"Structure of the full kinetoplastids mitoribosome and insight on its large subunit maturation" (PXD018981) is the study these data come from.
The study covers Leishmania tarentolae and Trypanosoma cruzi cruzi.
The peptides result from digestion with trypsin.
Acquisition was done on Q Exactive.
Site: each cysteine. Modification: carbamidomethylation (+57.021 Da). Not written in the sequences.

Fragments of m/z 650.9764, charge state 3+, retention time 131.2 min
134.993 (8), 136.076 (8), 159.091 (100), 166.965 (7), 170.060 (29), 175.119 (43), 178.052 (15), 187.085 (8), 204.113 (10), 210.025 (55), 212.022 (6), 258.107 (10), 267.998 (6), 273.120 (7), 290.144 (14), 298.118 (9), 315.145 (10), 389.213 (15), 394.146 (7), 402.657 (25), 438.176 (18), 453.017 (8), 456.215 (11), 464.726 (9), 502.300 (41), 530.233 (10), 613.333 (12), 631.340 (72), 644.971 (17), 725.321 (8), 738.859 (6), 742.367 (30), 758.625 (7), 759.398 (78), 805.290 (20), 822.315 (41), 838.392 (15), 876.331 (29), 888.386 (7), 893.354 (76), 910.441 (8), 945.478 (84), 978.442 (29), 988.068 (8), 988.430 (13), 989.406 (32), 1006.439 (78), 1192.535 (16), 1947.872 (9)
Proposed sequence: QFDRCDAIWQELVDR (0.99)
PTMs: only the fixed ones
Precursor error: +1.0 ppm
Matched intensity: 78%
Cleavages seen: 10 of 14
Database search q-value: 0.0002
Measured neutral mass: 1949.907 Da
Order taken from the database: Q1-F2, D3-D6
What each peak is:
134.993 8 ?
136.076 8 ?
159.091 100 W immonium
166.965 7 ?
170.060 29 ?
175.119 43 y1
178.052 15 ?
187.085 8 ?
204.113 10 ?
210.025 55 ?
212.022 6 ?
258.107 10 int. QE
267.998 6 ?
273.120 7 y2-NH3
290.144 14 y2
298.118 9 ?
315.145 10 int. WQ
389.213 15 y3
394.146 7 ?
402.657 25 b6-H2O(2+)
438.176 18 b7-H2O(2+)
453.017 8 ?
456.215 11 ?
464.726 9 y7-NH3(2+)
502.300 41 y4
530.233 10 b4-NH3
613.333 12 y5-H2O
631.340 72 y5
644.971 17 prec-H2O(3+)
725.321 8 ?
738.859 6 ?
742.367 30 y6-NH3
758.625 7 ?
759.398 78 y6
805.290 20 b6-NH3
822.315 41 b6
838.392 15 y13(2+)
876.331 29 b7-NH3
888.386 7 ?
893.354 76 b7
910.441 8 ?
945.478 84 y7
978.442 29 a8
988.068 8 ?
988.430 13 b8-H2O
989.406 32 b8-NH3
1006.439 78 b8
1192.535 16 ?
1947.872 9 ?